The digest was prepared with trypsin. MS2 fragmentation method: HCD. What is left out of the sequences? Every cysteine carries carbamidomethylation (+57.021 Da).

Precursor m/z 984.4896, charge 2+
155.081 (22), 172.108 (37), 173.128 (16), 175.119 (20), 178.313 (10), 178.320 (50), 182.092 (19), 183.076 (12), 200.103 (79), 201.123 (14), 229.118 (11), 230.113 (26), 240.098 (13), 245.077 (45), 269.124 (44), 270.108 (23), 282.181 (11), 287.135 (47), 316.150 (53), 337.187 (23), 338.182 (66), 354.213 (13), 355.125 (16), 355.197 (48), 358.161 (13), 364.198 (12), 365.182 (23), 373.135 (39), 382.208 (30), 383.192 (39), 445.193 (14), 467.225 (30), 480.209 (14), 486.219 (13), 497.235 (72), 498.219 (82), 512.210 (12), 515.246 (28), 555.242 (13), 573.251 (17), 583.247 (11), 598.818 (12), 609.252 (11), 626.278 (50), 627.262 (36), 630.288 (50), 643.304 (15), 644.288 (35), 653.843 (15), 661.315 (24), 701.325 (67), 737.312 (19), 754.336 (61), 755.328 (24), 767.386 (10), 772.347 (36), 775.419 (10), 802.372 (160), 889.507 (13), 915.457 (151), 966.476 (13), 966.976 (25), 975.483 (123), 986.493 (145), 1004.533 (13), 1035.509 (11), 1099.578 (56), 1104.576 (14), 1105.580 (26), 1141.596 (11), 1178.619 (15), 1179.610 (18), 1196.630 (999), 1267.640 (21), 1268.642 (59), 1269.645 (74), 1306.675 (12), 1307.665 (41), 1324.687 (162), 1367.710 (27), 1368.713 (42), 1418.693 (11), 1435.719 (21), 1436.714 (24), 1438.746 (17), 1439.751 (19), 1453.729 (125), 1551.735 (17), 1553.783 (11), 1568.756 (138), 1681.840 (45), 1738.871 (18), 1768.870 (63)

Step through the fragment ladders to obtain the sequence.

The precursor's neutral mass is 1966.965 Da, given m/z 984.4896 and charge 2+.

y ladder (C-terminus first), start = water + proton (19.018):
y1 175.119: +156.101 = R
y2 338.182: +163.063 = Y
y3 467.225: +129.043 = E
y4 630.288: +163.063 = Y
y5 701.325: +71.037 = A
y6 802.372: +101.047 = T
y7 915.457: +113.085 = L/I
y8 986.493: +71.036 = A
y9 1099.578: +113.085 = L/I
y10 1196.630: +97.052 = P
y11 1324.687: +128.057 = Q
y12 1453.729: +129.042 = E
y13 1568.756: +115.027 = D
y14 1681.840: +113.084 = L/I
y15 1768.870: +87.030 = S
Remainder from the last y ion to MH+: 199.10 = a gap that may be A + Q (this step gives no order)

From the N-terminus, the b series, with one proton (1.007) as its origin:
b2 200.103: +199.096 = a gap that may be A + Q (this step gives no order)
b3 287.135: +87.032 = S
b5 515.246: +228.111 = a gap that may be D + L/I, or E + V, or M + P (this step gives no order)
b6 644.288: +129.042 = E
b7 772.347: +128.059 = Q
b 1267.640: +495.293 = a gap, left open

Result: [199.096]SLDEQPLALTAYEYR, incomplete where a mass is shown. Mass does not tell L from I, so L stands for either.

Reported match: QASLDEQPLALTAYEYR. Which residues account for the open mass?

- QA: calculated 199.096, observed 199.096
Peptide mass: 1966.964 Da (calculated).

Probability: 99%
Matched peaks:
- a2, 172.108
- int SL-CO, 173.128
- y1, 175.119
- b2-H2O, 182.092
- b2-NH3, 183.076
- b2, 200.103
- int SL, 201.123
- int LD, 229.118
- int DE, 245.077
- b3-H2O, 269.124
- b3-NH3, 270.108
- int PLA, 282.181
- b3, 287.135
- int SLD, 316.150
- y2, 338.182
- int DEQ-H2O, 355.125
- int LDE, 358.161
- int DEQ, 373.135
- b4-H2O, 382.208
- b4-NH3, 383.192
- int SLDE, 445.193
- y3, 467.225
- int LDEQ, 486.219
- b5-H2O, 497.235
- b5-NH3, 498.219
- b5, 515.246
- y10++, 598.818
- b6-H2O, 626.278
- b6-NH3, 627.262
- y4, 630.288
- b6, 644.288
- y11-H2O++, 653.843
- y5, 701.325
- b7-H2O, 754.336
- b7, 772.347
- y6, 802.372
- y7, 915.457
- prec-H2O++, 975.483
- y8, 986.493
- b10-H2O, 1035.509
- y9, 1099.578
- y10-H2O, 1178.619
- y10-NH3, 1179.610
- y10, 1196.630
- b12, 1267.640
- y11-H2O, 1306.675
- y11-NH3, 1307.665
- y11, 1324.687
- y12-H2O, 1435.719
- y12-NH3, 1436.714
- y12, 1453.729
- y13-NH3, 1551.735
- y13, 1568.756
- y14, 1681.840
- y15, 1768.870